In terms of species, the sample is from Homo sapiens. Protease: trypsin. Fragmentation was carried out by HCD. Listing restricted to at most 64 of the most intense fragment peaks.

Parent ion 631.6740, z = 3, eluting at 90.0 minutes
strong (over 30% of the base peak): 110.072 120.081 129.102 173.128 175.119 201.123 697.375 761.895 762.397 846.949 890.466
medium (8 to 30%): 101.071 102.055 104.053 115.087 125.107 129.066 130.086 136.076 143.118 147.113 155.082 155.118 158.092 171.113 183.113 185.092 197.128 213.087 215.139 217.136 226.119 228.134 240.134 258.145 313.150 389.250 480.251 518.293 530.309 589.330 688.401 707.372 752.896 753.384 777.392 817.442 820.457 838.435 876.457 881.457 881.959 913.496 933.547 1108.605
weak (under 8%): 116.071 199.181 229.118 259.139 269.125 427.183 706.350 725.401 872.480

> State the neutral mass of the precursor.
First m/z − 1.00728, then × 3: 1892.000 Da.

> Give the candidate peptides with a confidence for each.
LSGIEERYKEVAELTR
Certainty: 99%

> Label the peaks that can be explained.
| m/z | ion |
|---|---|
| 175.119 | y1 |
| 389.250 | y3 |
| 518.293 | y4 |
| 589.330 | y5 |
| 688.401 | y6 |
| 817.442 | y7 |
| 1108.605 | y9 |
| 697.375 | y11++ |
| 761.895 | y12++ |
| 846.949 | y14++ |
| 890.466 | y15++ |
| 201.123 | b2 |
| 258.145 | b3 |
| 158.092 | y1-NH3 |
| 259.139 | y2-NH3 |
| 753.384 | y12-NH3++ |
| 838.435 | y14-NH3++ |
| 881.457 | y15-H2O++ |
| 881.959 | y15-NH3++ |
| 183.113 | b2-H2O |
| 240.134 | b3-H2O |
| 173.128 | a2 |
| 143.118 | internal GI-CO |
| 171.113 | internal GI |
| 197.128 | internal LT-H2O |
| 215.139 | internal LT |
| 229.118 | internal EV |
| 102.055 | immonium E |
| 136.076 | immonium Y |
| 762.397 | y12++ isotope |

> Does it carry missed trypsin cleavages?
2, on the C-terminal side of R7 and K9.

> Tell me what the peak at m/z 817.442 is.
It is y7 at m/z 817.442: the last 7 residues (EVAELTR), charge 1+.

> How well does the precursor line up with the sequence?
Calculated m/z 631.6741 implies an error of -0.1 ppm.